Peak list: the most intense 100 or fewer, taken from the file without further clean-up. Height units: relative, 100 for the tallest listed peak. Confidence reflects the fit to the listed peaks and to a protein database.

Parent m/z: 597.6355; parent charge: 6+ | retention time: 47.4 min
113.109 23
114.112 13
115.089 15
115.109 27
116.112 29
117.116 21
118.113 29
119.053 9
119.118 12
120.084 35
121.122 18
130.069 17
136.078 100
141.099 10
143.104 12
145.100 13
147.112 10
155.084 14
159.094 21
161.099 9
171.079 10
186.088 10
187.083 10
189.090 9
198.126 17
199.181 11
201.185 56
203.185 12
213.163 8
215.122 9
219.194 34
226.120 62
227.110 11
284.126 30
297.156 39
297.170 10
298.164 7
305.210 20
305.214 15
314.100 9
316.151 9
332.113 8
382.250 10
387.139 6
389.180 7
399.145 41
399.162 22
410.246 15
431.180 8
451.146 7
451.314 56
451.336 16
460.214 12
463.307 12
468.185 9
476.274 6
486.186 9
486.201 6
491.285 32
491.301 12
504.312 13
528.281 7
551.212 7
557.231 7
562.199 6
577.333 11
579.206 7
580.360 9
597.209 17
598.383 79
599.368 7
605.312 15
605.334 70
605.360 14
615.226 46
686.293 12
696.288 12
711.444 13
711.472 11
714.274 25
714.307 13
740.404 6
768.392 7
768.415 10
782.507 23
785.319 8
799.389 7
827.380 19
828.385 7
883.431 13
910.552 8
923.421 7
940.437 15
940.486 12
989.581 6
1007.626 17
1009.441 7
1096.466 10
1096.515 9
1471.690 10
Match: [iTRAQ8plex]-WNYDGSSTGQAPGEDSEVILYPQAIFK[iTRAQ8plex] (90%)
Chemical formula: C148[13C]14H242N38[15N]2O51
Calculated mass: 3579.7983 Da
Mass error: -8.1 ppm
Matched intensity: 47%
Bonds covered: 11 of 26
Order not shown by the fragments: S6-A11, P12-Y21, I25-F26
Marked peaks:
136.078	Y immonium
605.334	b2
226.120	internal-APG
451.314	y1
615.226	internal-PGEDSE
297.156	internal-QAP
491.285	b1
284.126	internal-PGE
118.113	reporter ion
116.112	reporter ion
115.109	reporter ion
113.109	reporter ion
782.507	y4
159.094	W immonium
117.116	reporter ion
305.210	tag ion
121.122	reporter ion
1007.626	y6
940.437	b5
504.312	y6^2+
114.112	reporter ion
883.431	b4
119.118	reporter ion
711.472	y3
577.333	a2
1471.690	b11
316.151	internal-SEV
1096.515	b7-H2O
431.180	internal-DSEV
910.552	y5
768.392	b3
923.421	b5-NH3
389.180	internal-YPQ
740.404	a3

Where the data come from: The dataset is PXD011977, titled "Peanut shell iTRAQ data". The analysed material came from Arachis hypogaea. Sample conditions: run type: fraction series; material: shell; extract: high-pH reversed-phase peptide fraction; itraq channels: mixed treatment conditions. Digestion enzyme: trypsin. Mass spectrometer used: TripleTOF 5600.